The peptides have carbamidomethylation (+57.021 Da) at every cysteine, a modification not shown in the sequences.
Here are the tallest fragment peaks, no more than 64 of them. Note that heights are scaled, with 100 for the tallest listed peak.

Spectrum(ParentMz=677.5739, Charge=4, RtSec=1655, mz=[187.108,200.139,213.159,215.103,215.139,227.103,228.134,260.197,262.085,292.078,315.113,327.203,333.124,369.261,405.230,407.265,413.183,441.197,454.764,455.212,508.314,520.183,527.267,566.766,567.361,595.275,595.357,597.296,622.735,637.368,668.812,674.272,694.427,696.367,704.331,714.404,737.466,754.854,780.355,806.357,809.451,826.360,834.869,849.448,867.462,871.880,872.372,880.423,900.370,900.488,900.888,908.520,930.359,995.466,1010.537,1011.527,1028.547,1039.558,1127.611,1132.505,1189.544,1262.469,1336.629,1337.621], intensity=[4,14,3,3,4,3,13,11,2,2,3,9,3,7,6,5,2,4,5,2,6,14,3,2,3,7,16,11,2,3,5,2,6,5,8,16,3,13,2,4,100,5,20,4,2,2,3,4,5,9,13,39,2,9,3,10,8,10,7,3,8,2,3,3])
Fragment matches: {"y6": 809.451, "y6²⁺": 405.230, "y7": 908.520, "y7²⁺": 454.764, "b17²⁺": 900.370}
Matches:
1. EATKNSDGTSLTMCSSEVFYVPKR | 0.60

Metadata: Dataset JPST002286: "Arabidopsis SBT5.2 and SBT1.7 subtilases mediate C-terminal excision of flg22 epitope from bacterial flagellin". The study sought Arabidopsis apoplastic proteases that cleave bacterial flagellin at the C-terminus of the flg22 epitope. Proteins secreted into submerged culture medium were separated by native two-dimensional electrophoresis, active gel pieces were found with a fluorescence-quenching substrate and identified by in-gel digestion proteomics. Flagellin digests made with medium from wild-type and subtilase mutant plants were compared, and the leaf apoplast proteome was compared with the submerged culture medium proteome. Sample details: organism: Arabidopsis thaliana; strain: Columbia; material: native 2D gel piece of submerged culture medium; genotype: wild type; medium: B5 liquid medium with 1% sucrose; extract: in-gel Lys-C/trypsin digest. Proteolysis: trypsin. Instrument: Q Exactive, HCD.